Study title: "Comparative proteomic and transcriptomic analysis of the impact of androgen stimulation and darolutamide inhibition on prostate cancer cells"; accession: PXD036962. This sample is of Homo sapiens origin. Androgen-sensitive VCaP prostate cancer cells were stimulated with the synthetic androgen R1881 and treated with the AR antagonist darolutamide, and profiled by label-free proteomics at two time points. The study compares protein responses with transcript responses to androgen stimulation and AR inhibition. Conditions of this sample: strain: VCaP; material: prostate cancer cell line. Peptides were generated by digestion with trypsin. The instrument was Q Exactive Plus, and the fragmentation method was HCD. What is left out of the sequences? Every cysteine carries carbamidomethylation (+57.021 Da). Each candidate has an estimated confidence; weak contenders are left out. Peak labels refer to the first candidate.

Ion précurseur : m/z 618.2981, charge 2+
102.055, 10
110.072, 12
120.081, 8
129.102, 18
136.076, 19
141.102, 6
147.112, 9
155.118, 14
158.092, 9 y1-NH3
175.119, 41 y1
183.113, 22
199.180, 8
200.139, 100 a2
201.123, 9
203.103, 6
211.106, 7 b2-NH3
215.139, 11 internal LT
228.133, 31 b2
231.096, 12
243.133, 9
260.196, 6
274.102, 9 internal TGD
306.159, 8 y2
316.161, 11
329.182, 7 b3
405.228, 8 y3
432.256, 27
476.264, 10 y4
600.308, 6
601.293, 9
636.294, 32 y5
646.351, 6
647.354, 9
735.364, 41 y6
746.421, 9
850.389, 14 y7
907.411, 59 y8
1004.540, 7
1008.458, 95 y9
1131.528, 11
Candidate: NLTGDVCAVMR
Confidence: 99%
PTMs: only the fixed ones
Molecular formula: C49H86N16O17S2
Share of listed intensity explained: 65%
Backbone bonds with an ion: 9 of 10
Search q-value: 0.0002
Protein match: SWI/SNF complex subunit SMARCC1 (SMARCC1, Q92922)
Protein positions: 514-524
Precursor neutral mass: 1234.582 Da